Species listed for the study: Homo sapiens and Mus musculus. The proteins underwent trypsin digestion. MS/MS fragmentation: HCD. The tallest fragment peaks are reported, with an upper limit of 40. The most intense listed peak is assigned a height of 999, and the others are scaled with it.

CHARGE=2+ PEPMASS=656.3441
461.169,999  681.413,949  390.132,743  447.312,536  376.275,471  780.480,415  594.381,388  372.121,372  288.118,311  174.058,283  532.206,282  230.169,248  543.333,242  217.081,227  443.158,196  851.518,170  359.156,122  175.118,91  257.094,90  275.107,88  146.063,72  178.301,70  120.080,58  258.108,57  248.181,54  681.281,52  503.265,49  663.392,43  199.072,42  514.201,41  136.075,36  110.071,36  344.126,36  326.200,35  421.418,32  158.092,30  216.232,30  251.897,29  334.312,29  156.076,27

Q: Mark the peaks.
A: {"y1": 376.28, "y2": 447.31, "y3": 594.38, "y4": 681.41, "y5": 780.48, "y6": 851.52, "b1": 174.06, "b2": 275.11, "b3": 390.13, "b4": 461.17, "b5": 532.21, "b2-H2O": 257.09, "b3-H2O": 372.12, "b4-H2O": 443.16, "b5-H2O": 514.20, "a1": 146.06, "int(TD-H2O)": 199.07, "int(TD)": 217.08, "int(DAA)": 258.11, "int(TDA)": 288.12, "int(TDAA)": 359.16, "Imm-F": 120.08, "tag ion": 230.17}

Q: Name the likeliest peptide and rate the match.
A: (ac)-MTDAAVSFAK(tmt)
ID confidence: almost certain

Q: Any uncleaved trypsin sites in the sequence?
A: Zero.